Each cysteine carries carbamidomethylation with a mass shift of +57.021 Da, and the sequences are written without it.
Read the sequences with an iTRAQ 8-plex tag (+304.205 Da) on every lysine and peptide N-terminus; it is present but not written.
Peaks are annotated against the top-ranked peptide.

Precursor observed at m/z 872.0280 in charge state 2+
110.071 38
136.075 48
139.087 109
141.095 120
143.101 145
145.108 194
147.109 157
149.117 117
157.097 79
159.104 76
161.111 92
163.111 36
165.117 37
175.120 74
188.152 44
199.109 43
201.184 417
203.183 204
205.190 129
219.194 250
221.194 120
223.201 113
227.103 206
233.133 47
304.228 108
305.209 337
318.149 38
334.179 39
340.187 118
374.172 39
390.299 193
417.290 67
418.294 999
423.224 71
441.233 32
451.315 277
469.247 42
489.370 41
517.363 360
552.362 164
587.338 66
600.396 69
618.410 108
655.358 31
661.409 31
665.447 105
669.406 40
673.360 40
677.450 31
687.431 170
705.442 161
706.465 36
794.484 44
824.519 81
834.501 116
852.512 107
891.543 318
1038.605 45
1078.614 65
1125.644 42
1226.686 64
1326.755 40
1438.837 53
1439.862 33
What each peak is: 451.32 y1 | 552.36 y2 | 665.45 y3 | 794.48 y4 | 891.54 y5 | 1038.61 y6 | 1125.64 y7 | 1226.69 y8 | 418.29 b1 | 517.36 b2 | 618.41 b3 | 705.44 b4 | 852.51 b5 | 1078.61 b7 | 600.40 b3-H2O | 687.43 b4-H2O | 834.50 b5-H2O | 390.30 a1 | 489.37 a2 | 677.45 a4 | 824.52 a5 | 199.11 internal-PE-CO | 227.10 internal-PE | 340.19 internal-PEL | 374.17 internal-FPE | 441.23 internal-PELT | 305.21 tag ion
Best candidate: IVTSFPELTK
Certainty: 99%
Elemental formula: C67[13C]14H135N17[15N]2O22 | Theoretical neutral mass: 1742.0439 Da | Error: -1.4 ppm | Protein's organism: Phaeodactylum tricornutum | Precursor neutral mass: 1742.041 Da | Order taken from the database: none

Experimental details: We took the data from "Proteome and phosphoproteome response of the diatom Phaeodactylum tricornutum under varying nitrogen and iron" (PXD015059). Material from Phaeodactylum tricornutum was analysed. Protease for the digest: trypsin. Instrument of acquisition: LTQ Orbitrap Velos.